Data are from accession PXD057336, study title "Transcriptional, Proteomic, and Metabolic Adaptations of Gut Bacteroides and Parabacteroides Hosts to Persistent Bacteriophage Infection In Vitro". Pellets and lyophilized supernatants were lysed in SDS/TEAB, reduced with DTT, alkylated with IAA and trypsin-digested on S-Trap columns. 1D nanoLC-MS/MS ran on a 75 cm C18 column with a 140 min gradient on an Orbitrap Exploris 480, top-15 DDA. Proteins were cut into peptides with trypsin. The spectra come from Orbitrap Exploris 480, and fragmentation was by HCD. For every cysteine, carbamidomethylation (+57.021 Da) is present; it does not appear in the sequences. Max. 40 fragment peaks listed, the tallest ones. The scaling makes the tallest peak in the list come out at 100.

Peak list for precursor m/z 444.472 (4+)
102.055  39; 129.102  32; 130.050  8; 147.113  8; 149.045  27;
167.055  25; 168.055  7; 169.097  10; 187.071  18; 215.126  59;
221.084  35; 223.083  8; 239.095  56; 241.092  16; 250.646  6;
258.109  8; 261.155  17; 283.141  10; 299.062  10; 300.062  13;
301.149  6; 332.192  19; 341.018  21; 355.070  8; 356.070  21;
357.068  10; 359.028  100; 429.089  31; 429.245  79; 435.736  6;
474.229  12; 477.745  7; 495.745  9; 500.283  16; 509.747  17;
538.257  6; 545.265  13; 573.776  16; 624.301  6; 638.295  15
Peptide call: KAEKVDM(+15.99)EAAGEAPANK
Est. probability: 0.99
Matched intensity: 44%; Protein match: Small ribosomal subunit protein uS2 (rpsB, A0AB37MFR7); Residues: 229-245; Organism: Bacteroides intestinalis; Observed mass: 1773.859 Da; Order taken from the database: K1-E8
Peaks accounted for: 147.113: y1 +K | 261.155: y2 +N | 332.192: y3 +A | 429.245: y4 +P | 215.126: y4^2 | 500.283: y5 +A | 250.646: y5^2 | 474.229: b8^2 | 509.747: b9^2 +A | 545.265: b10^2 +A | 573.776: b11^2 +G | 638.295: b12^2 +E | 129.102: y1-H2O | 258.109: int(AGE) | 283.141: int(PAN) | 102.055: imm(E)